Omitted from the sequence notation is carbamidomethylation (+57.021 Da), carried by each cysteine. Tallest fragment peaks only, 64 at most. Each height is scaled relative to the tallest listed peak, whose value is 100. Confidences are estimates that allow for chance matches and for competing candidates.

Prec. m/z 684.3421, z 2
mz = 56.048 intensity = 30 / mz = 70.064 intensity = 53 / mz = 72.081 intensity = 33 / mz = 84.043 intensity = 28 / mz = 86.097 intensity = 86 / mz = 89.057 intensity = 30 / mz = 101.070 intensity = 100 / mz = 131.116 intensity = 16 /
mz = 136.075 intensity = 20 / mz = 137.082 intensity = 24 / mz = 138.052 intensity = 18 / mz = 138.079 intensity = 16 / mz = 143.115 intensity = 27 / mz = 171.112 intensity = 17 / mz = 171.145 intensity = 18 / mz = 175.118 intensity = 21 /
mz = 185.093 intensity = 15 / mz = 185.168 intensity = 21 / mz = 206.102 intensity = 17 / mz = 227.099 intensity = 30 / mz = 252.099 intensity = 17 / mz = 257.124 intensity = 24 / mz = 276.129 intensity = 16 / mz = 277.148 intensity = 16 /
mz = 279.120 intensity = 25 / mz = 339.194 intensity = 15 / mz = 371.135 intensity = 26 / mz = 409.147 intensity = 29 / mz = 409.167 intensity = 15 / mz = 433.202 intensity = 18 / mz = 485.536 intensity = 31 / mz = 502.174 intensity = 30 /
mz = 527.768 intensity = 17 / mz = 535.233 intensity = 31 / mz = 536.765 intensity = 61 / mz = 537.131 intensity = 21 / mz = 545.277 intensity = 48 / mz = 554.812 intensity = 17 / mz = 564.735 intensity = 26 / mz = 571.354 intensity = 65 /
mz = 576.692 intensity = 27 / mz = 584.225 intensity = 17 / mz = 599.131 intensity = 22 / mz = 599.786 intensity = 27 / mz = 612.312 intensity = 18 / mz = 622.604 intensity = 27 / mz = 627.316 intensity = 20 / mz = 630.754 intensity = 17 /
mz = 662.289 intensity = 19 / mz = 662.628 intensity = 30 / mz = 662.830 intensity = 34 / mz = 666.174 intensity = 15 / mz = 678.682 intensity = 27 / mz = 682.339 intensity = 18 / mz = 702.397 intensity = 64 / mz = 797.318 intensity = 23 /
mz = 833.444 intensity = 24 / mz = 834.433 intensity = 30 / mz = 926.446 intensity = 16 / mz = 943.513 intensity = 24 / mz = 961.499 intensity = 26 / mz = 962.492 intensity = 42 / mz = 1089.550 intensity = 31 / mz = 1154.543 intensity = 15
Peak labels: 175.12 -> y1 +R; 571.35 -> y5; 702.40 -> y6 +M; 833.44 -> y7 +M; 961.50 -> y8 +Q; 1089.55 -> y9 +Q; 545.28 -> y9^2+; 279.12 -> b2 +MF; 535.23 -> b4 +QQ; 797.32 -> b6 +MM; 536.77 -> y9-NH3^2+; 70.06 -> imm P; 72.08 -> imm V; 86.10 -> imm L/I; 101.07 -> imm Q
Candidate sequences: {"MFQQMMPIVSR": "probable, 90%"}
PTMs: none | Precursor mass error: +10.0 ppm | Backbone bonds with an ion: 6 of 10 | From protein: Large proline-rich protein BAG6 (L484_011666, W9RF91) | Observed mass: 1366.670 Da

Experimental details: Source organism: Morus alba. Recorded for this sample: material: suspension culture cells; extract: total protein, phenol extraction, tryptic digest. The enzyme used for digestion was trypsin. Acquisition: CID on 6550 iFunnel Q-TOF LC/MS.